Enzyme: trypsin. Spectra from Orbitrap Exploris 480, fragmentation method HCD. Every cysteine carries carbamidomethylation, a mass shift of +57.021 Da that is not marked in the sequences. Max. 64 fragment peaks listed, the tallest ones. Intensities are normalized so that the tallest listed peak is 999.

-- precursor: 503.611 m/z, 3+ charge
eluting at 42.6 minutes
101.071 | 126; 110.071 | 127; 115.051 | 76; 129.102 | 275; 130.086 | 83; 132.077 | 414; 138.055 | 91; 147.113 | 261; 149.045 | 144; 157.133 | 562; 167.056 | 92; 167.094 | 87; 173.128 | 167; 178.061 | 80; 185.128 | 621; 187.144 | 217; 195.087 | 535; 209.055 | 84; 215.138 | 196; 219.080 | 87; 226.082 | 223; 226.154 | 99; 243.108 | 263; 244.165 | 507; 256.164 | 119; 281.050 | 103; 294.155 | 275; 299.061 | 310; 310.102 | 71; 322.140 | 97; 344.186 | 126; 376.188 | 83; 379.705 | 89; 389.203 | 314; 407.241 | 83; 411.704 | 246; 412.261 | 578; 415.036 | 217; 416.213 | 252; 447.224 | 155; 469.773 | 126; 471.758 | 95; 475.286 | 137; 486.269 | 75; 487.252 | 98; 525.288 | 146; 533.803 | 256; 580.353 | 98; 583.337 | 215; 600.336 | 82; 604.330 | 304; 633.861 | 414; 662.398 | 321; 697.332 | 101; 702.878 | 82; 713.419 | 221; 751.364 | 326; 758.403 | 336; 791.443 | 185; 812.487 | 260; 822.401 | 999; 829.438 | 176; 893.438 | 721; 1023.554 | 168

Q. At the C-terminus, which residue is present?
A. That is lysine (K).

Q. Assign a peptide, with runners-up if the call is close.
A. NQTVQDVRPVQPK
Match confidence: 99%

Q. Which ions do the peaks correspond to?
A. 101.071 is imm. Q, 129.102 is y1-H2O+, 130.086 is y1-NH3+, 147.113 is y1+, 226.082 is b2-NH3+, 226.154 is y2-H2O+, 243.108 is b2+, 244.165 is y2+, 412.261 is y7++, 469.773 is y8++, 525.288 is y9-NH3++, 533.803 is y9++, 583.337 is y10++, 633.861 is y11++
Probable co-eluting peptide: GHVLIAPGDK (2+, m/z 503.79): 195.087 is b2+, 294.155 is b3+, 407.241 is b4+, 416.213 is y4+, 487.252 is y5+, 600.336 is y6+, 713.419 is y7+, 812.487 is y8+